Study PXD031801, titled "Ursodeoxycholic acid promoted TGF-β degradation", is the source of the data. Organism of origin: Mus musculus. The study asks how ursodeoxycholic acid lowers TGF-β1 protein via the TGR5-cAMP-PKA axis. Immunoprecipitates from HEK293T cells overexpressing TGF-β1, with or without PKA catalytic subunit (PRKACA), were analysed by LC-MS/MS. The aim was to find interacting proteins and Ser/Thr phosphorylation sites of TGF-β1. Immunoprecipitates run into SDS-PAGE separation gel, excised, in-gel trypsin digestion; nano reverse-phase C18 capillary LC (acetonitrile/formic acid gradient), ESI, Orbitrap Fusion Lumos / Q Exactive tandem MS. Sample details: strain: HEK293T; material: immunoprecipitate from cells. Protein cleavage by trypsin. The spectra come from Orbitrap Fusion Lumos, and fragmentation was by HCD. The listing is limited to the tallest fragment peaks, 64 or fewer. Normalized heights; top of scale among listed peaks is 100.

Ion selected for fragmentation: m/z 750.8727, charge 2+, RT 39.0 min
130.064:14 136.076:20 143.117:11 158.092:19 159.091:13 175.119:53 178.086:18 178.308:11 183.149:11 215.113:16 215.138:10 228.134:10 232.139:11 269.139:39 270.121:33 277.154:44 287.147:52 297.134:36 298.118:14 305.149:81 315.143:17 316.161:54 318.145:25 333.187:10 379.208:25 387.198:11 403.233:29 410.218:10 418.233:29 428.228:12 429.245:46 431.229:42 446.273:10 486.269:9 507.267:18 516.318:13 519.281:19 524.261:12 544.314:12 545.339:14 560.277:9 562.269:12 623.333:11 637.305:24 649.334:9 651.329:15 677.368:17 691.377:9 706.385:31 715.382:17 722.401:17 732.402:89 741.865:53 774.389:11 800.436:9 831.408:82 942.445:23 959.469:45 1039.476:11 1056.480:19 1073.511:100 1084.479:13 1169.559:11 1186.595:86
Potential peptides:
- QWLNQGD[-18.0106]GIQGFR (prob. 0.90)
Molecular formula: C67H97N21O19
Precursor error: +2.6 ppm
Share of listed intensity explained: 45%
Bond coverage: 9 of 12
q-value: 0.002
From protein: Transforming growth factor beta-1 proprotein (Tgfb1, P04202)
Position in protein: 206-218
Stretches of unproven order: Q1-W2, G8-I9, G11-F12
Peak annotations:
m/z 158.09: y1-NH3
m/z 159.09: W immonium
m/z 175.12: y1
m/z 228.13: internal LN
m/z 287.15: a2
m/z 297.13: b2-H2O
m/z 298.12: b2-NH3
m/z 315.14: b2
m/z 379.21: y3
m/z 410.22: b3-H2O
m/z 428.23: b3
m/z 507.27: y4
m/z 524.26: b4-H2O
m/z 677.37: y6
m/z 741.87: prec-H2O^2
m/z 774.39: y7
m/z 831.41: y8
m/z 942.45: y9-NH3
m/z 959.47: y9
m/z 1056.48: y10-NH3
m/z 1073.51: y10
m/z 1169.56: y11-NH3
m/z 1186.60: y11